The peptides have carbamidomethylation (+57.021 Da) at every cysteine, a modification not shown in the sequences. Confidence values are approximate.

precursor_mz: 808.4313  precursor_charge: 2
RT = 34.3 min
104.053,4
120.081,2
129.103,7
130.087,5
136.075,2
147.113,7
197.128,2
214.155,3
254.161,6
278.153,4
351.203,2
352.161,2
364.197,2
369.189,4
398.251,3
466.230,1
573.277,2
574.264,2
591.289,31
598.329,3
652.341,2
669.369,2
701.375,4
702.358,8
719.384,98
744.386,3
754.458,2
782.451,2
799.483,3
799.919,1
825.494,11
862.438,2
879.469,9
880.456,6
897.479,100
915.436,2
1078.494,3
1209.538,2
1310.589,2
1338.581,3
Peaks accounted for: 147.113 -> y_1, 351.203 -> y_3, 466.230 -> y_4, 719.384 -> y_6, 398.251 -> b_3, 598.329 -> b_5, 669.369 -> b_6, 782.451 -> b_7, 897.479 -> b_8, 129.103 -> y_1-H2O, 130.087 -> y_1-NH3, 701.375 -> y_6-H2O, 702.358 -> y_6-NH3, 652.341 -> b_6-NH3, 879.469 -> b_8-H2O, 880.456 -> b_8-NH3, 214.155 -> a_2, 754.458 -> a_7, 799.919 -> precursor-NH3++, 254.161 -> int(PR), 369.189 -> int(DPR), 573.277 -> int(PRDFG), 120.081 -> immonium F
Proposed peptide: QIRAEAIDPRDFGK
Certainty: 0.99
Close rivals: none
Calculated monoisotopic mass: 1614.8478 Da
Explained intensity: 78%
Backbone bonds with an ion: 8 of 13
Source protein: Mucin-2 (Fcgbpl1, E9PVG8)
Position in protein: 601-614
Taxon: Mus musculus
Stretches of unproven order: Q1-R3, A4-E5, P9-R10, F12-G13

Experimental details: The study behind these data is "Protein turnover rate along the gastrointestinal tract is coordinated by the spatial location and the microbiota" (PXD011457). Material from Mus musculus was analysed. Recorded for this sample: treatment: germ-free. Digest: trypsin. Spectra were acquired by HCD fragmentation.